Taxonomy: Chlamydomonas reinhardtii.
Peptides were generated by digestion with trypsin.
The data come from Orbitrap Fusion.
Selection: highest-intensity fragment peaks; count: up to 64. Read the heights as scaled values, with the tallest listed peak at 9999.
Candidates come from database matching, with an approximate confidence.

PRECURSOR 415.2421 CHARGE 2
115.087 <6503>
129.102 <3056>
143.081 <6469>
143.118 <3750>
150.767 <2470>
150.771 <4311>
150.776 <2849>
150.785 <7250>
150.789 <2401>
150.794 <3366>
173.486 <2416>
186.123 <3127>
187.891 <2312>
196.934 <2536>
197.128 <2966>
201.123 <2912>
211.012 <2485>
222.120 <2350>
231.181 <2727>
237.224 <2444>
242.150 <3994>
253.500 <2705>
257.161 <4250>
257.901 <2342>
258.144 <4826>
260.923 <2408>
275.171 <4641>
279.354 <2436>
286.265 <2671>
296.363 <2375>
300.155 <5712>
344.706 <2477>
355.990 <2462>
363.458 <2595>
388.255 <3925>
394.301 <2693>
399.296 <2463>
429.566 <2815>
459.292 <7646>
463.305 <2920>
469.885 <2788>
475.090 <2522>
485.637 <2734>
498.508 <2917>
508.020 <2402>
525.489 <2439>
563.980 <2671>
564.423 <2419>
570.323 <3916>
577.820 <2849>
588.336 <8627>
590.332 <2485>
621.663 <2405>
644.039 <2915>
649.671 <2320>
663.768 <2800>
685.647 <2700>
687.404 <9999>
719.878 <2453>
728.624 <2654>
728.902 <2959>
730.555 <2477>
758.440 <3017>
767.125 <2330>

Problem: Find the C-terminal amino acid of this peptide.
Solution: It is lysine (K).

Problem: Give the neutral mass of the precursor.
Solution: The value is 828.470 Da, the product of (m/z − 1.00728) and 2.

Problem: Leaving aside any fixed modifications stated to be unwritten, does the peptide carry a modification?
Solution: No, none.

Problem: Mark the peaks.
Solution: 115.09 is a_2 | 129.10 is y_1-H2O | 143.08 is b_2 | 242.15 is b_3 | 257.16 is y_2-H2O | 258.14 is y_2-NH3 | 275.17 is y_2 | 300.16 is int AVE | 388.26 is y_3 | 459.29 is y_4 | 570.32 is y_5-H2O | 588.34 is y_5 | 687.40 is y_6 | 758.44 is y_7

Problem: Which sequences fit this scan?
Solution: AAVEALQK (almost certain)

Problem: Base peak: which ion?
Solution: Assignment for m/z 687.404: y_6, i.e. the last 6 residues (VEALQK), charge 1+.